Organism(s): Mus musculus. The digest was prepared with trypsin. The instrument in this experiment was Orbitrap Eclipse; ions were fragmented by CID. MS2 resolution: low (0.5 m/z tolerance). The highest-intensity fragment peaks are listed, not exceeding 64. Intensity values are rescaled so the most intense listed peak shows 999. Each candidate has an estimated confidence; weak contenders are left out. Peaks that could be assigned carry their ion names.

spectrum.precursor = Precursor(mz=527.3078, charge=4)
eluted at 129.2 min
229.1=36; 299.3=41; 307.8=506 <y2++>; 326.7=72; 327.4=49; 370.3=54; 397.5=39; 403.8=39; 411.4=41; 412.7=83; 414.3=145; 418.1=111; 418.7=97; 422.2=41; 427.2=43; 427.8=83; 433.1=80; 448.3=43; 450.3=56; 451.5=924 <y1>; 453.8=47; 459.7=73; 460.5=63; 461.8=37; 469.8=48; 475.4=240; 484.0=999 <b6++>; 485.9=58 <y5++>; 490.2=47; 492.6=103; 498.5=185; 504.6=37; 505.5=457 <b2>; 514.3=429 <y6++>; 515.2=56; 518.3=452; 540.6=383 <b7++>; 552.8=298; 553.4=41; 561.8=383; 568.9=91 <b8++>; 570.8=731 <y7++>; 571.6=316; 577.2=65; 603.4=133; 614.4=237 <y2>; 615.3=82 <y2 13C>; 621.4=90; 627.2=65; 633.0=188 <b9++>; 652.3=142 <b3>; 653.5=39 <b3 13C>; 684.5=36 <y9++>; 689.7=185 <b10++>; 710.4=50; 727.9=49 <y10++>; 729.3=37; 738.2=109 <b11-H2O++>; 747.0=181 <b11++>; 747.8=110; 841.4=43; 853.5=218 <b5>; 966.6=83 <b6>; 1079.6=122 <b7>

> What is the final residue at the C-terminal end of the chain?
K = lysine.

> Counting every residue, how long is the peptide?
Peptide length = 13 residues.

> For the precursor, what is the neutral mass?
The neutral mass is 2105.202 Da, from (m/z − 1.00728) × 4.

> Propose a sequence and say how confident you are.
[TMTpro]-SIFSNLIGQLDYK[TMTpro] (confident)

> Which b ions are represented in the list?
b2, b3, b5, b6, b7, b8, b9, b10 and b11.

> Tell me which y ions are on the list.
y1, y2, y5, y6, y7, y9 and y10.